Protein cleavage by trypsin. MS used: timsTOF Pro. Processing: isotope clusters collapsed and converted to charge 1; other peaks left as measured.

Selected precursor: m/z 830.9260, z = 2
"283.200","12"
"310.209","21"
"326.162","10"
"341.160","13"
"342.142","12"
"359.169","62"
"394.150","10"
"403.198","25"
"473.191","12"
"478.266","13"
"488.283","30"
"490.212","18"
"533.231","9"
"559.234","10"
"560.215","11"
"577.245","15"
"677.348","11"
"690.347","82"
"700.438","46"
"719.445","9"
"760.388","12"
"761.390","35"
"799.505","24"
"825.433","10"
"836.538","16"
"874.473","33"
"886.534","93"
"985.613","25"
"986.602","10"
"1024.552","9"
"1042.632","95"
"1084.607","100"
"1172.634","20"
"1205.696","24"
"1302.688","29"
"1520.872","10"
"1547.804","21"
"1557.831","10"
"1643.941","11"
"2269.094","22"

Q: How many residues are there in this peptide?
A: The peptide is 15 residues long.

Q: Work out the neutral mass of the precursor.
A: With 1.00728 as the proton mass, (m/z − 1.00728) × 2 = 1659.837 Da.

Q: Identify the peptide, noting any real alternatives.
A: NPFMSPLLAPDSMLK
Conf.: 99%

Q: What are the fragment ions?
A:
- y4, 478.266
- y6 +PD, 690.347
- y7 +A, 761.390
- y8 +L, 874.473
- y10 +PL, 1084.607
- y12 +MS, 1302.688
- b3 +NPF, 359.169
- b4 +M, 490.212
- b5 +S, 577.245
- b3-H2O, 341.160
- b3-NH3, 342.142
- b4-NH3, 473.191
- b5-H2O, 559.234
- b5-NH3, 560.215

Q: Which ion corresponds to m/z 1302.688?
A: That's y12 at m/z 1302.688, in other words the last 12 residues (MSPLLAPDSMLK), charge 1+.

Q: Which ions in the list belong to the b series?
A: b3, b4 and b5.

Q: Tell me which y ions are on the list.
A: y4, y6, y7, y8, y10 and y12.

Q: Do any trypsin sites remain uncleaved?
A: None were missed.